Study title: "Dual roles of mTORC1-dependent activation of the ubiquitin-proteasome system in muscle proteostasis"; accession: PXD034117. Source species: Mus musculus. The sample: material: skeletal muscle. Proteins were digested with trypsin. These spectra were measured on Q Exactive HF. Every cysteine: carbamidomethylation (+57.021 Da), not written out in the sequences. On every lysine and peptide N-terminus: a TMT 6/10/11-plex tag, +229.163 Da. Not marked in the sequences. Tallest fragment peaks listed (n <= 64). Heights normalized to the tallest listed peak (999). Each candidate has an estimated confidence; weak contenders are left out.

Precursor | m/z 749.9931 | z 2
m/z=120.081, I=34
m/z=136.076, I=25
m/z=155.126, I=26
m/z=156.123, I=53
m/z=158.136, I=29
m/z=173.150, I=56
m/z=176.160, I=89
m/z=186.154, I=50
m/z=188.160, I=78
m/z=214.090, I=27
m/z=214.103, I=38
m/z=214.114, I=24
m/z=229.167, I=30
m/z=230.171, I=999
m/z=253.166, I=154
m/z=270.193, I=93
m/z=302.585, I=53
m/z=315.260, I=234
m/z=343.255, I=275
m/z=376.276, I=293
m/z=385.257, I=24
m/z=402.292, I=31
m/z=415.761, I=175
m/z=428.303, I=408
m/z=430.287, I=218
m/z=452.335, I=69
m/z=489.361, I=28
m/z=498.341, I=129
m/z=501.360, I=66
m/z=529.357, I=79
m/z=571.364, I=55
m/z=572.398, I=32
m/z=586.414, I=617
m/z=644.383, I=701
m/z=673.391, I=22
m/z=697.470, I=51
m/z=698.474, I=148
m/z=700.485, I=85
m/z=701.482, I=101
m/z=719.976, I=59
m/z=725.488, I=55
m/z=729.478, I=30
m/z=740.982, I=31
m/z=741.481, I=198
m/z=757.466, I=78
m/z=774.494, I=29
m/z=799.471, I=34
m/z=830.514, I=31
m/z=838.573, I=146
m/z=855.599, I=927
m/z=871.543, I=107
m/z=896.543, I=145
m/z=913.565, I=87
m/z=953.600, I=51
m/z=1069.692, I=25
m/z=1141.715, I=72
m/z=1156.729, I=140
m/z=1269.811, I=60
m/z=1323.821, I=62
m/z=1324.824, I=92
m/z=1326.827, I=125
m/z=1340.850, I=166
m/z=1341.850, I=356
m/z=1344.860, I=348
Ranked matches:
1. LSVDLRPLK (99%)
PTMs: only the fixed ones | Theoretical neutral mass: 1497.9648 Da | Precursor mass error: +4.5 ppm | Explained intensity: 65% | Bonds covered: 8 of 8 | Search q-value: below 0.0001 | From protein: Myosin-binding protein C, slow-type (Mybpc1, A0A571BEN1) | Position in protein: 413-421 | Organism: Mus musculus | Precursor neutral mass: 1497.972 Da | Residues whose order the peaks leave open: none
Explained peaks:
230.171	cleaved tag
270.193	int LR
315.260	a1
343.255	b1
376.276	y1
402.292	a2
428.303	y5^2
430.287	b2
489.361	y2
501.360	a3
529.357	b3
586.414	y3
644.383	b4
725.488	y4-17
740.982	precursor-18^2
741.481	precursor-17^2
757.466	b5
838.573	y5-17
855.599	y5
896.543	b6-17
913.565	b6
953.600	y6-17
1069.692	y7
1156.729	y8